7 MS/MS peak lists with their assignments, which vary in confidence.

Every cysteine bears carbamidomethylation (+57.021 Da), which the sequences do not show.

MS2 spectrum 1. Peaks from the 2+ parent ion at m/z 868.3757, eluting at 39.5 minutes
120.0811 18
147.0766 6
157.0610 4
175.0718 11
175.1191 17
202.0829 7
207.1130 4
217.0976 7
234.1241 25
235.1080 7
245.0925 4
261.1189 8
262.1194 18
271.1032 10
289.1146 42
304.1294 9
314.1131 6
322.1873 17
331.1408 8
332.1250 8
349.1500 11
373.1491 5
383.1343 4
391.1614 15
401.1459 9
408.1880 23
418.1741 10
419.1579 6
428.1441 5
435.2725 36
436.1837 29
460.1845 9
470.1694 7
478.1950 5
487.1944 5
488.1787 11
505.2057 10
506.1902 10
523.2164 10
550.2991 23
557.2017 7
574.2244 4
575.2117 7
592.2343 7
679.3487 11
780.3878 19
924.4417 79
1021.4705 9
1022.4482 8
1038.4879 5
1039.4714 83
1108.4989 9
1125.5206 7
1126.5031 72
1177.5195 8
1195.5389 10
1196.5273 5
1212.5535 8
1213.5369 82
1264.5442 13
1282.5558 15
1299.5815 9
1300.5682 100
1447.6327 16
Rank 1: SSNFSSSN(+0.98)GSTEDLFR
Assignment confidence: 0.99
Modifications: deamidation on N8 | Formula: C71H106N20O31 | Calculated monoisotopic mass: 1734.7333 Da | Species: Homo sapiens | Observed mass: 1734.737 Da
Peak identities:
175.1191 y1
322.1873 y2
435.2725 y3
550.2991 y4
679.3487 y5
780.3878 y6
924.4417 y8
1039.4714 y9
1126.5031 y10
1213.5369 y11
1300.5682 y12
1447.6327 y13
175.0718 b2
289.1146 b3
436.1837 b4
523.2164 b5
1022.4482 y9-NH3
1108.4989 y10-H2O
1282.5558 y12-H2O
157.0610 b2-H2O
271.1032 b3-H2O
418.1741 b4-H2O
419.1579 b4-NH3
505.2057 b5-H2O
506.1902 b5-NH3
592.2343 b6-H2O
147.0766 a2
261.1189 a3
408.1880 a4
202.0829 int(SN)
207.1130 int(FS-CO)
217.0976 int(FS-H2O)
234.1241 int(NF-CO)
235.1080 int(FS)
262.1194 int(NF)
331.1408 int(SNF-H2O)
349.1500 int(SNF)
120.0811 immonium F

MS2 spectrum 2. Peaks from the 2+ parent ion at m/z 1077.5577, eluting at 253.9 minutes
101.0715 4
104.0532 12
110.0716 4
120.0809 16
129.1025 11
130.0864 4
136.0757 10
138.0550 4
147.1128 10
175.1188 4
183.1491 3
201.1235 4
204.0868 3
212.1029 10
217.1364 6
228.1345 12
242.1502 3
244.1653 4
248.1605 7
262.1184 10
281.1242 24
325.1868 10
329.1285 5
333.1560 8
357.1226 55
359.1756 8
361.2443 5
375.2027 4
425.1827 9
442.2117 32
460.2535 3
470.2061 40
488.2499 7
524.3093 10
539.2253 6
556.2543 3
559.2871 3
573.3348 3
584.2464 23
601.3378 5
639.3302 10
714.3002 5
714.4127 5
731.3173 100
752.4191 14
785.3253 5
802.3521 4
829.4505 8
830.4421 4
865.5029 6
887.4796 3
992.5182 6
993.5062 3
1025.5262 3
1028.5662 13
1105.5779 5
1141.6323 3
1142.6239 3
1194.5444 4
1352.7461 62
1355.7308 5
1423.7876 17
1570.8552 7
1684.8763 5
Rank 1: (-17.03)-QNMINFAPNIYILDYLTK
Assignment confidence: 0.99
Modifications: cyclisation to pyroglutamate on the N-terminus | Formula: C101H152N22O28S | Calculated monoisotopic mass: 2153.0867 Da | Species: Homo sapiens | Observed mass: 2153.101 Da
Peak identities:
147.1128 y1
248.1605 y2
361.2443 y3
524.3093 y4
639.3302 y5
752.4191 y6
865.5029 y7
1028.5662 y8
1352.7461 y11
1423.7876 y12
1570.8552 y13
357.1226 b3
470.2061 b4
584.2464 b5
731.3173 b6
802.3521 b7
129.1025 y1-H2O
130.0864 y1-NH3
785.3253 b7-NH3
329.1285 a3
442.2117 a4
556.2543 a5
212.1029 int(PN)
228.1345 int(IN)
262.1184 int(NF)
325.1868 int(PNI)
333.1560 int(NFA)
359.1756 int(NMI)
375.2027 int(INF)
488.2499 int(PNIY)
601.3378 int(PNIYI)
101.0715 immonium Q
104.0532 immonium M
120.0809 immonium F
136.0757 immonium Y

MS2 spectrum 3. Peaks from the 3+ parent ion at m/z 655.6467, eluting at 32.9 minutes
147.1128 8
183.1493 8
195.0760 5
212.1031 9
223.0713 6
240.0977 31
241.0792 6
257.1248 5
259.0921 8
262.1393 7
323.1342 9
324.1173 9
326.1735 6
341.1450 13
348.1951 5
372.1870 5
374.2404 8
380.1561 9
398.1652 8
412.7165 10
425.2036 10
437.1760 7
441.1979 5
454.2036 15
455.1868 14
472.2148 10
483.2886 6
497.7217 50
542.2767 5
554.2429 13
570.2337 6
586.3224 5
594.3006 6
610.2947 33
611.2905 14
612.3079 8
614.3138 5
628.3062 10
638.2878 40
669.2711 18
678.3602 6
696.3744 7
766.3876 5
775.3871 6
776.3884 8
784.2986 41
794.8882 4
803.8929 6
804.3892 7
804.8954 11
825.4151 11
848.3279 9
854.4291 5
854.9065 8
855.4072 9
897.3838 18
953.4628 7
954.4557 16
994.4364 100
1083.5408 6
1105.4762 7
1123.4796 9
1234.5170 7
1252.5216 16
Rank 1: SN(+0.98)IRIKEEPLDDEYDK
Assignment confidence: 0.65
Other possibilities: SNIRIKEEPLDDEYDK via the M+1 peak 0.25
A deamidated peptide is hard to tell from a heavier isotope of the unmodified one.
Species: Homo sapiens | Observed mass: 1963.918 Da
Peak identities under the best match:
147.1128 y1
262.1393 y2
425.2036 y3
554.2429 y4
669.2711 y5
784.2986 y6
897.3838 y7
994.4364 y8
497.7217 y8++
1123.4796 y9
1252.5216 y10
1105.4762 y9-H2O
1234.5170 y10-H2O
259.0921 int(EE)
326.1735 int(PLD)
441.1979 int(PLDD)

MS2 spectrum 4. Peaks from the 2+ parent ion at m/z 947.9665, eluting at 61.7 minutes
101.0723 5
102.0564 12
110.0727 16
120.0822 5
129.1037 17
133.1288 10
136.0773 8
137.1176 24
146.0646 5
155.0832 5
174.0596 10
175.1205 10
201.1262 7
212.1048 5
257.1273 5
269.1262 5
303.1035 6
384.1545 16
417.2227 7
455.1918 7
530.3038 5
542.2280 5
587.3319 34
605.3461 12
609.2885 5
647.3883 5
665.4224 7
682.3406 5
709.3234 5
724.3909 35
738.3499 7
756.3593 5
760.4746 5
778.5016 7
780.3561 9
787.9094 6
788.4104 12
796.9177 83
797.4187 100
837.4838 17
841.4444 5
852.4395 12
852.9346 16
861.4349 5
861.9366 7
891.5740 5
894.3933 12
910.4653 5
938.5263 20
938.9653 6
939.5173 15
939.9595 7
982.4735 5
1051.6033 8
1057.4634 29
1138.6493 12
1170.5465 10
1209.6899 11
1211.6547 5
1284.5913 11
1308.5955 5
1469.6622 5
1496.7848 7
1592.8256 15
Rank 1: (+42.01)-MEPGGGDASLTLHGLQNR
Assignment confidence: 0.99
Modifications: acetylation on the N-terminus | Formula: C78H127N25O28S | Calculated monoisotopic mass: 1893.9003 Da | Species: Homo sapiens | Observed mass: 1893.918 Da
Peak identities:
175.1205 y1
417.2227 y3
530.3038 y4
587.3319 y5
724.3909 y6
837.4838 y7
938.5263 y8
1051.6033 y9
1138.6493 y10
1209.6899 y11
605.3461 y11++
1592.8256 y16
796.9177 y16++
861.4349 y17++
174.0596 b1
303.1035 b2
1308.5955 b13
787.9094 y16-H2O++
788.4104 y16-NH3++
852.4395 y17-H2O++
852.9346 y17-NH3++
146.0646 a1
938.9653 parent-H2O++
155.0832 int(PG)
201.1262 int(SL)
212.1048 int(PGG)
269.1262 int(PGGG)
384.1545 int(PGGGD)
455.1918 int(PGGGDA)
101.0723 immonium Q
102.0564 immonium E
110.0727 immonium H
797.4187 y16++ M+1
861.9366 y17++ M+1

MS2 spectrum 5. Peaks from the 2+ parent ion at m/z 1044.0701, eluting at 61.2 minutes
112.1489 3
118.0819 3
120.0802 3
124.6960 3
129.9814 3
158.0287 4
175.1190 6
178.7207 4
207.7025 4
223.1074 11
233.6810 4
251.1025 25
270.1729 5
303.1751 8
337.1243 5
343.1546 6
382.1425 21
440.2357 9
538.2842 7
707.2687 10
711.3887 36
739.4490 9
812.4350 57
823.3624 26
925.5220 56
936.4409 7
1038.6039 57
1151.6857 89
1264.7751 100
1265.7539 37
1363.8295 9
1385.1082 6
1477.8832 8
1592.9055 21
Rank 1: SYMIDNVILLITGTLHQR
Assignment confidence: 0.99
Modifications: none | Formula: C93H155N25O27S | Calculated monoisotopic mass: 2086.1245 Da | Species: Homo sapiens | Observed mass: 2086.126 Da
Peak identities:
175.1190 y1
303.1751 y2
440.2357 y3
711.3887 y6
812.4350 y7
925.5220 y8
1038.6039 y9
1151.6857 y10
1264.7751 y11
1363.8295 y12
1477.8832 y13
739.4490 y13++
1592.9055 y14
251.1025 b2
382.1425 b3
823.3624 b7
936.4409 b8
707.2687 b6-NH3
223.1074 a2

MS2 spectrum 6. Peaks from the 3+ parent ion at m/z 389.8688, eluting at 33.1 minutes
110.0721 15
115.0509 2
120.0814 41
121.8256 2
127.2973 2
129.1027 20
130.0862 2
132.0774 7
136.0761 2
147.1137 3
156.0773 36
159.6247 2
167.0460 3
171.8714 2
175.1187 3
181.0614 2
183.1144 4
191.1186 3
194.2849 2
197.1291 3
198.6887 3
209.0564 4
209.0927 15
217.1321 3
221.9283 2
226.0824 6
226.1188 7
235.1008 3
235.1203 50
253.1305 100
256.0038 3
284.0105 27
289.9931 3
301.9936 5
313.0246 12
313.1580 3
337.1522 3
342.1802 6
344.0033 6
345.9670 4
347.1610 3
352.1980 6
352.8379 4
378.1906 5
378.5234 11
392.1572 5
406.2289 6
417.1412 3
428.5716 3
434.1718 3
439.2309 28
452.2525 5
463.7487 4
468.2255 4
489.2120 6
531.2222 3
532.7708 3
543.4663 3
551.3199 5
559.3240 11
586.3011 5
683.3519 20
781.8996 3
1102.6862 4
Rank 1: NQNKPFSVPH
Assignment confidence: 0.99
Modifications: none | Formula: C52H78N16O15 | Calculated monoisotopic mass: 1166.5833 Da | Species: Homo sapiens | Observed mass: 1166.585 Da
Peak identities:
156.0773 y1
253.1305 y2
352.1980 y3
439.2309 y4
586.3011 y5
683.3519 y6
342.1802 y6++
406.2289 y7++
235.1203 y2-H2O
226.0824 b2-NH3
468.2255 b4-NH3
197.1291 int(VP)
110.0721 immonium H
120.0814 immonium F

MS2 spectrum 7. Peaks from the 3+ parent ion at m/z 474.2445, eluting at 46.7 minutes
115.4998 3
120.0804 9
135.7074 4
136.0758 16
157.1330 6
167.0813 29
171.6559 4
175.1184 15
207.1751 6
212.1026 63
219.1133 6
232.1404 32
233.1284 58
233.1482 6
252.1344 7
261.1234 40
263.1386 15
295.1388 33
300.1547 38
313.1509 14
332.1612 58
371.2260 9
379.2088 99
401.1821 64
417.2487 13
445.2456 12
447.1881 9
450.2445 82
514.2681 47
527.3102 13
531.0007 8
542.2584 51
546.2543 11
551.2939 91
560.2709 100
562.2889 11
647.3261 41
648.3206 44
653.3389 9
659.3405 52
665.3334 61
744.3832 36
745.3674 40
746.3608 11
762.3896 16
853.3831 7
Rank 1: PYALDVPNTAFGR
Assignment confidence: 0.99
Modifications: none | Formula: C65H97N17O19 | Calculated monoisotopic mass: 1419.7147 Da | Species: Homo sapiens | Observed mass: 1419.712 Da
Peak identities:
175.1184 y1
232.1404 y2
379.2088 y3
450.2445 y4
551.2939 y5
665.3334 y6
762.3896 y7
261.1234 b2
332.1612 b3
445.2456 b4
560.2709 b5
659.3405 b6
647.3261 y6-H2O
744.3832 y7-H2O
745.3674 y7-NH3
653.3389 y12-H2O++
542.2584 b5-H2O
233.1284 a2
417.2487 a4
212.1026 int(PN)
219.1133 int(AF)
295.1388 int(PNT-H2O)
300.1547 int(ALD)
313.1509 int(PNT)
120.0804 immonium F
136.0758 immonium Y

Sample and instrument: The sample derives from Homo sapiens. Method used for fragmentation: HCD.